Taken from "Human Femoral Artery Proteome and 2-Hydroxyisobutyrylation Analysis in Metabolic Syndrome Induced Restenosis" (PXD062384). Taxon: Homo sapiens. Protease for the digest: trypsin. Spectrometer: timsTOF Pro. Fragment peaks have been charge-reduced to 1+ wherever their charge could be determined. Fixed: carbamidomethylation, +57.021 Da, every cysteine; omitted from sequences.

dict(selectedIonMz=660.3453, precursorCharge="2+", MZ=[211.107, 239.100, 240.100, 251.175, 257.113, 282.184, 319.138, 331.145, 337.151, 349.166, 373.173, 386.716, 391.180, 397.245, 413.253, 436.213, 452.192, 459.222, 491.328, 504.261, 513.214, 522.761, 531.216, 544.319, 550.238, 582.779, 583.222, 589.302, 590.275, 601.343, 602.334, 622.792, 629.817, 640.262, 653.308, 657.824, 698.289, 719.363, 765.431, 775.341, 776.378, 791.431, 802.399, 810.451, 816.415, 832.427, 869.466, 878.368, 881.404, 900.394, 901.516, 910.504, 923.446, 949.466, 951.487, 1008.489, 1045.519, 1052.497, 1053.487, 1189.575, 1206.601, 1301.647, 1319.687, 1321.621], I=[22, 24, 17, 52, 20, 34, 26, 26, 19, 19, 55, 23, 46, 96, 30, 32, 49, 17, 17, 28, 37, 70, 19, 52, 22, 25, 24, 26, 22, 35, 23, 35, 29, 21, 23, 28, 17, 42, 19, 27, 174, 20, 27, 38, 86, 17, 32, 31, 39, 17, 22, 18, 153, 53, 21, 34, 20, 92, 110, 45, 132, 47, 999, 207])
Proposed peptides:
- [Delta:H(2)C(2)]-LKEFGNTLEDK, possible, 40%
- none of these, possible, 60%
Observed mass: 1318.676 Da
Peak identities:
ion	m/z
b2-NH3	251.175
int(FGN)	319.138
y3-H2O	373.173
y3	391.180
b3	397.245
y4	504.261
b4	544.319
b5	601.343
y6	719.363
y7	776.378
b7	816.415
y8	923.446
y9	1052.497
parent	1319.687